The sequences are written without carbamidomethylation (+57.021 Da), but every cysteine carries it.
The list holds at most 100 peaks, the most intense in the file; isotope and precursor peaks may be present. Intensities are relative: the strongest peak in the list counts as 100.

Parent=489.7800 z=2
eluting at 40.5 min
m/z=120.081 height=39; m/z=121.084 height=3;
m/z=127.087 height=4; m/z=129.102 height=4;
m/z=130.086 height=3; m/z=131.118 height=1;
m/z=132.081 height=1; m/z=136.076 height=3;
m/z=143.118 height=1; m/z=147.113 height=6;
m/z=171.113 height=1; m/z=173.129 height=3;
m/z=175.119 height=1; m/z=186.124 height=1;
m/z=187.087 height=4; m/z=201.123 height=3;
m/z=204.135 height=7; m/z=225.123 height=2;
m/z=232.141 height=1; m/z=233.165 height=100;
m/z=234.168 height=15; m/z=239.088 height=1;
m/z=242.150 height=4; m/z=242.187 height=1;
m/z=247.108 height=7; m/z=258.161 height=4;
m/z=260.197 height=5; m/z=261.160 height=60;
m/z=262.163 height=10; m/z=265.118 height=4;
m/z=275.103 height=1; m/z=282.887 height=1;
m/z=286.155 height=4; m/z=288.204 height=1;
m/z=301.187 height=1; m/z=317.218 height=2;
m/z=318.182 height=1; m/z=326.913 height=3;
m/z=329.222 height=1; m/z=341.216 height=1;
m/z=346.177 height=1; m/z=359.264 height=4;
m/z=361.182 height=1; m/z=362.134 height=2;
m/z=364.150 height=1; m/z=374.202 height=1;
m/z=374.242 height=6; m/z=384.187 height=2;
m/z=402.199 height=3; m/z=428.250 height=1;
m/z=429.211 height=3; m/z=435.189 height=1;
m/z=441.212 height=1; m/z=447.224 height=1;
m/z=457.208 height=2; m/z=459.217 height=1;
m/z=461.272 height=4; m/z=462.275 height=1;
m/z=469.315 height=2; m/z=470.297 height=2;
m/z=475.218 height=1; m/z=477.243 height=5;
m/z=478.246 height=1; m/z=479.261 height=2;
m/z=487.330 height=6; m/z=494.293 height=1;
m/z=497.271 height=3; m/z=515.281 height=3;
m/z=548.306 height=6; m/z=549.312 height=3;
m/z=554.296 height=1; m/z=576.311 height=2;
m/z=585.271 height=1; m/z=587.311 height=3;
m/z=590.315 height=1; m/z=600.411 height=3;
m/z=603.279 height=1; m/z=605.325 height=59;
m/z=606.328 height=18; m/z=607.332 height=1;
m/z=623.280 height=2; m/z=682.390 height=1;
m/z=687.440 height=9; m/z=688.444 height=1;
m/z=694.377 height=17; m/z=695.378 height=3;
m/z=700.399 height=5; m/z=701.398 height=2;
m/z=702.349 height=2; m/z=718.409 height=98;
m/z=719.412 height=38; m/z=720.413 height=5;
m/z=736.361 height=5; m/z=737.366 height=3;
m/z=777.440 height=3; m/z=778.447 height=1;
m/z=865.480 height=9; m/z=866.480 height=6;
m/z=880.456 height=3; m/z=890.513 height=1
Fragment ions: y1 (147.113) | y2 (204.135) | y3 (317.218) | y5 (461.272) | y6 (548.306) | y8 (718.409) | y9 (865.480) | b2 (261.160) | b3 (374.242) | b6 (605.325) | y1-H2O (129.102) | y1-NH3 (130.086) | y2-H2O (186.124) | y8-H2O (700.399) | a2 (233.165) | internal-LG-CO (143.118) | internal-LG (171.113) | internal-FLG (318.182) | imm F (120.081) | imm F iso1 (121.084) | a2 iso1 (234.168) | b2 iso1 (262.163) | y5 iso1 (462.275) | y6 iso1 (549.312) | b6 iso1 (606.328) | b6 iso2 (607.332) | y8-H2O iso1 (701.398) | y8 iso1 (719.412) | y8 iso2 (720.413) | y9 iso1 (866.480)
What it could be: {"LFLGSSGIGK": "90%"}
PTMs: none
Molecular formula: C45H75N11O13
Calculated mass: 977.5546 Da
Explained intensity: 75%
Bonds covered: 9 of 9
Protein match: Mitochondrial disaggregase (CLPB, Q9H078)
Taxon: Homo sapiens

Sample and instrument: This one is from Homo sapiens. The fragments were produced by HCD.